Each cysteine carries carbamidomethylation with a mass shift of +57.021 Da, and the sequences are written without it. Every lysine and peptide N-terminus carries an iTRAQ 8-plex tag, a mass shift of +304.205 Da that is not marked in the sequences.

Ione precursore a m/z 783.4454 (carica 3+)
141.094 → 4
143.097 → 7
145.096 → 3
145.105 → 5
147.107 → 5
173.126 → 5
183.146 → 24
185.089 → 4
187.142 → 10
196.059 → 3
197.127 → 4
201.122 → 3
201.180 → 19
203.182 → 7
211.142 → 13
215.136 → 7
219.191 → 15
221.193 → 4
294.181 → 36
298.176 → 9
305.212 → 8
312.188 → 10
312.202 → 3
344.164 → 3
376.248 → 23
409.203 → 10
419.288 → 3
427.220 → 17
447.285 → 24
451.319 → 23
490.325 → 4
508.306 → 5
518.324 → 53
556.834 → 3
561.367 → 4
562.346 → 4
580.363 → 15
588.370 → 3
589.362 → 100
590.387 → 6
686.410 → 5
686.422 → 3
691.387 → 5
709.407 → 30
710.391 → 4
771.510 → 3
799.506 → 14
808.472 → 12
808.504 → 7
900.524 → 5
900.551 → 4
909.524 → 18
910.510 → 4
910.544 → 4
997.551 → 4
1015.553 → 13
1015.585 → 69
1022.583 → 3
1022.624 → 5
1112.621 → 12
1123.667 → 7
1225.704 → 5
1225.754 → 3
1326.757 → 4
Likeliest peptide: AAAAPLTDPITLTVEEK (secure, 99%)
PTMs: only the fixed ones; Measured neutral mass: 2347.314 Da
Interpreted peaks: internal TV (201.122), internal PL (211.142), whole tag (305.212), b1+ (376.248), a2+ (419.288), internal PLTD (427.220), b2+ (447.285), y1+ (451.319), a3+ (490.325), b3+ (518.324), a4+ (561.367), y2-H2O+ (562.346), y2+ (580.363), b4+ (589.362), b5+ (686.410), y3-H2O+ (691.387), y3+ (709.407), a6+ (771.510), b6+ (799.506), y4+ (808.472), b7+ (900.551), y5+ (909.524), b8-H2O+ (997.551), b8+ (1015.585), y6+ (1022.624), b9+ (1112.621), y7+ (1123.667), b10+ (1225.704), b11+ (1326.757)

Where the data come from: Sample source (organism): Arachis hypogaea. Sample details: run type: fraction series; material: shell; extract: high-pH reversed-phase peptide fraction; itraq channels: mixed treatment conditions. Cleavage enzyme: trypsin. Data were collected on TripleTOF 5600.